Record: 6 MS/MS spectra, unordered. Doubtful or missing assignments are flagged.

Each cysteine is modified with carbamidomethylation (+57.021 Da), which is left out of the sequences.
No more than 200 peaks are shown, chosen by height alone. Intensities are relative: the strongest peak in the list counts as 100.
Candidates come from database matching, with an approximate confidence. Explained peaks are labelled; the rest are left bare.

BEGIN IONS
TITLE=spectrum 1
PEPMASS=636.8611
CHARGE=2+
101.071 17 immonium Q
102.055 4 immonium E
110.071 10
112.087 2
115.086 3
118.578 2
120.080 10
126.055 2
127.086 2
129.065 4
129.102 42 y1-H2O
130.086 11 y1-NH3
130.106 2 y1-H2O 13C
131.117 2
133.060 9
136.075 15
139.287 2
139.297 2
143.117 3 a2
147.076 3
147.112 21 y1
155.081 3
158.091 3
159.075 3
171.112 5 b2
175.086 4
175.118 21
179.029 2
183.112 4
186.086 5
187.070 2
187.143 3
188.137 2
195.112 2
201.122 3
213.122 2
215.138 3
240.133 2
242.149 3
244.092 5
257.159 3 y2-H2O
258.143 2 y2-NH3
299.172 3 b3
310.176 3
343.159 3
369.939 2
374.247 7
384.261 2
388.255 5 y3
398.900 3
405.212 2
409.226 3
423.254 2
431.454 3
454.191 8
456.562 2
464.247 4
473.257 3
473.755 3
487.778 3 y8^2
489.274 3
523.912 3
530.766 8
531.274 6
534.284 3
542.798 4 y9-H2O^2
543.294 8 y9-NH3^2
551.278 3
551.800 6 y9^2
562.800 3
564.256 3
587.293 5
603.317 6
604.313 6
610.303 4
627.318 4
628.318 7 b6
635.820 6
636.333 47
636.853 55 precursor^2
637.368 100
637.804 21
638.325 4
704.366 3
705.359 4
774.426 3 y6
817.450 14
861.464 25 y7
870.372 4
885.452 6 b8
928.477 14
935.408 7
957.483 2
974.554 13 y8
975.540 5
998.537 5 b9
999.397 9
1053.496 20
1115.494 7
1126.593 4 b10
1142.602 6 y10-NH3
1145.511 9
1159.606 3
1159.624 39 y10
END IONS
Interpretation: IGQLSEKEIQK (confidence 99%)
Modifications: none
Formula: C55H97N15O19
Monoisotopic mass: 1271.7085 Da
Share of listed intensity explained: 37%
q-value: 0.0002
Organism: Homo sapiens
Order not shown by the fragments: K7-E8

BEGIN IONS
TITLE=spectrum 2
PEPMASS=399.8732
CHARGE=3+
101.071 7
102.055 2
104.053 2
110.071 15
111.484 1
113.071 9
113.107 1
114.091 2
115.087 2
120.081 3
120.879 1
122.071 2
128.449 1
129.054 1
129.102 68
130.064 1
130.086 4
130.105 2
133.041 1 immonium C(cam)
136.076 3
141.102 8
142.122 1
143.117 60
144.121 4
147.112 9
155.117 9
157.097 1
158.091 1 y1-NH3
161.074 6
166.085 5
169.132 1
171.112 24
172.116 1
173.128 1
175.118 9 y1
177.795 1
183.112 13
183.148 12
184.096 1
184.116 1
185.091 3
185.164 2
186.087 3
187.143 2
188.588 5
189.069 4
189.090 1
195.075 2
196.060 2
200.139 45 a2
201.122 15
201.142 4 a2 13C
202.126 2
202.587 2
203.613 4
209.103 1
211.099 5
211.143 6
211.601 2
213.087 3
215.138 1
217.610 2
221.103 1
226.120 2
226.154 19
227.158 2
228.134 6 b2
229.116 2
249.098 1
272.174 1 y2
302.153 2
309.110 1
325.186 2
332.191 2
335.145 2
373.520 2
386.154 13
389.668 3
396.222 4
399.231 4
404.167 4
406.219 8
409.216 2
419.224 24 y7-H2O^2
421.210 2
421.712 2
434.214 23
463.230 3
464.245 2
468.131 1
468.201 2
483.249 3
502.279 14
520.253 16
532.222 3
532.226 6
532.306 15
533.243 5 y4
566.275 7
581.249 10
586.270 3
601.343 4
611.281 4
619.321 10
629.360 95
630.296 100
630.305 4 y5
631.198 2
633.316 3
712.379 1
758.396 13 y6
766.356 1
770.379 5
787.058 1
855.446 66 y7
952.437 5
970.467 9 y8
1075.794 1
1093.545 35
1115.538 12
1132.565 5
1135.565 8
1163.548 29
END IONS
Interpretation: NIDPKPCTPR (confidence 99%)
Modifications: only the fixed ones
Formula: C50H84N16O16S
Monoisotopic mass: 1196.5972 Da
Share of listed intensity explained: 18%
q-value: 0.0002
Organism: Homo sapiens
Order not shown by the fragments: N1-I2, C7-T8

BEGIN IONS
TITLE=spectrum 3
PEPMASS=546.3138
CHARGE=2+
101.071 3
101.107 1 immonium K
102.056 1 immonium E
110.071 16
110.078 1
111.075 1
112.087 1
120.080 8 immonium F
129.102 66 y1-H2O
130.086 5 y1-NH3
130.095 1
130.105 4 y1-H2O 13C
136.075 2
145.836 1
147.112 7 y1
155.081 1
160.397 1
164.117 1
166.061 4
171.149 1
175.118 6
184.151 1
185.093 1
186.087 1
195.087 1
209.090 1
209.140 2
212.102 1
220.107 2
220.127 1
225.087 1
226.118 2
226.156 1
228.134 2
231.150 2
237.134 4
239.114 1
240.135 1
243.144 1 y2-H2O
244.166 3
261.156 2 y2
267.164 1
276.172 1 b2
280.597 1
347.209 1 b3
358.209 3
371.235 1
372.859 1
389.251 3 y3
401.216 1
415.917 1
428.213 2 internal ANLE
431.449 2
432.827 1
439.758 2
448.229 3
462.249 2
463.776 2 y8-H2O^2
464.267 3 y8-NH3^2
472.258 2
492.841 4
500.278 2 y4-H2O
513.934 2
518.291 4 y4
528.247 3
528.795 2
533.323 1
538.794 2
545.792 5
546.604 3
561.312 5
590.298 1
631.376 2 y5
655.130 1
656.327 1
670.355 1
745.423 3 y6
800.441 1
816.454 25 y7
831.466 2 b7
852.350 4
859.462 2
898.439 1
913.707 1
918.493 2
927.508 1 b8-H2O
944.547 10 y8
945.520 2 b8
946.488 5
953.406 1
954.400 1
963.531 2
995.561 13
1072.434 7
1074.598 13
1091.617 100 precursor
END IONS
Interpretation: FKANLEKNK (confidence 99%)
Modifications: none
Formula: C49H82N14O14
Monoisotopic mass: 1090.6135 Da
Share of listed intensity explained: 59%
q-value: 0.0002
Organism: Homo sapiens
Order not shown by the fragments: none

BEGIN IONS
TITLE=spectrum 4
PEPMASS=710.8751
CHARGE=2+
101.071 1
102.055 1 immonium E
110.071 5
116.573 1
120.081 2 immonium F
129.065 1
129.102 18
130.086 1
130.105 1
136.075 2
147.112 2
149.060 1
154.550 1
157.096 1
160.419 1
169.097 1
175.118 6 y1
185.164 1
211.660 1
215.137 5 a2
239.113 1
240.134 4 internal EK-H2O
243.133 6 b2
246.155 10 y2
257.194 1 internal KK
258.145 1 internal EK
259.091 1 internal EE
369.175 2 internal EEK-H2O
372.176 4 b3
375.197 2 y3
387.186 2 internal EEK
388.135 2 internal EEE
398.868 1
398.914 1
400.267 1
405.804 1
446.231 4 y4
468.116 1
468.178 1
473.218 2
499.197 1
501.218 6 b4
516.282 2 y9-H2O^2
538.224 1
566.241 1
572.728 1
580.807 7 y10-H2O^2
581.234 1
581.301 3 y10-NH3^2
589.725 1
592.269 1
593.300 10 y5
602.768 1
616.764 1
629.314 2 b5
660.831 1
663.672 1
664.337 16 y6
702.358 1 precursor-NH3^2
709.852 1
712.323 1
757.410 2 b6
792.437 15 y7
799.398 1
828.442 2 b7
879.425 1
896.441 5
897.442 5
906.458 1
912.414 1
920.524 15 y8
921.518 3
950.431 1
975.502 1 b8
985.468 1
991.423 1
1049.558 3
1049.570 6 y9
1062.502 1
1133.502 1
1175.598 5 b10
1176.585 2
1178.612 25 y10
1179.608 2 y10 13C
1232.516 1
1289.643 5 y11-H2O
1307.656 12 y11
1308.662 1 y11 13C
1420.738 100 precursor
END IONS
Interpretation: IEEEKKAFAEAR (confidence 99%)
Modifications: none
Formula: C62H101N17O21
Monoisotopic mass: 1419.7358 Da
Share of listed intensity explained: 76%
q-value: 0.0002
Organism: Homo sapiens
Order not shown by the fragments: none

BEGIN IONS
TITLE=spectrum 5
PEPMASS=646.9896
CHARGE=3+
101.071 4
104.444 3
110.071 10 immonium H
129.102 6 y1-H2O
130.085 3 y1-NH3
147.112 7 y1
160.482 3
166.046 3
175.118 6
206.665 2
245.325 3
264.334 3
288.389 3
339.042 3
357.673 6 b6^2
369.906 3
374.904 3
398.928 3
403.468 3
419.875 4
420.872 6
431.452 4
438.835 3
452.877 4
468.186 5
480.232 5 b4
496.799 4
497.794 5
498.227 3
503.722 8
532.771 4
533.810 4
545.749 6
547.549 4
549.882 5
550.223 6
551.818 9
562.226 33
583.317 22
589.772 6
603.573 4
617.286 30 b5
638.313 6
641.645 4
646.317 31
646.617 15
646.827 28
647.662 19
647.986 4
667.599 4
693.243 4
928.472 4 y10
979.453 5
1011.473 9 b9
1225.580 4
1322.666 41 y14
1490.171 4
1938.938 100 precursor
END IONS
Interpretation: HRADHPPAEVTSHAASGAK (confidence 90%)
Modifications: none
Formula: C81H127N29O27
Monoisotopic mass: 1937.9456 Da
Share of listed intensity explained: 41%
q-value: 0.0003
Organism: Homo sapiens
Order not shown by the fragments: H1-D4, P7-E9, V10-A18

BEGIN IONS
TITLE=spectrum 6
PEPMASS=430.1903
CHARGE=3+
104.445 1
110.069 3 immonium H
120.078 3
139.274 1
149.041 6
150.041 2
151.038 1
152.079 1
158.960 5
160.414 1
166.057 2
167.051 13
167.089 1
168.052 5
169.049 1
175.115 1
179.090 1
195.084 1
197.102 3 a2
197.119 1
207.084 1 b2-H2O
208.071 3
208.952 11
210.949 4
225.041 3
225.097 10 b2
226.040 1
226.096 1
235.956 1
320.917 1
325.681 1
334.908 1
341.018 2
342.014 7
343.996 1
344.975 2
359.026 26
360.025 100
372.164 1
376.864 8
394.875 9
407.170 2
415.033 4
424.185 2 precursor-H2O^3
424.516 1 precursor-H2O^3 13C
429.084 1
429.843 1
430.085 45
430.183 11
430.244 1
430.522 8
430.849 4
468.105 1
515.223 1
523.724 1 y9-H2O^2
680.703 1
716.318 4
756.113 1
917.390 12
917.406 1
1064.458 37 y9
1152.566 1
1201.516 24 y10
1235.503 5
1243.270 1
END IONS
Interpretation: SHYSHESGEQK (confidence 60%)

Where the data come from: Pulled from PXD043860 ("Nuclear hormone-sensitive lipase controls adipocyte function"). The sample was sourced from Homo sapiens. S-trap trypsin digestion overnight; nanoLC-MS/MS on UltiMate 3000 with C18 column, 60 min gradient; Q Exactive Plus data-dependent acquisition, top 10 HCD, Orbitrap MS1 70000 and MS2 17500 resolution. The protease used was trypsin. These are deconvoluted peaks, so an ion of higher charge, the precursor included, can appear at its 1+ m/z.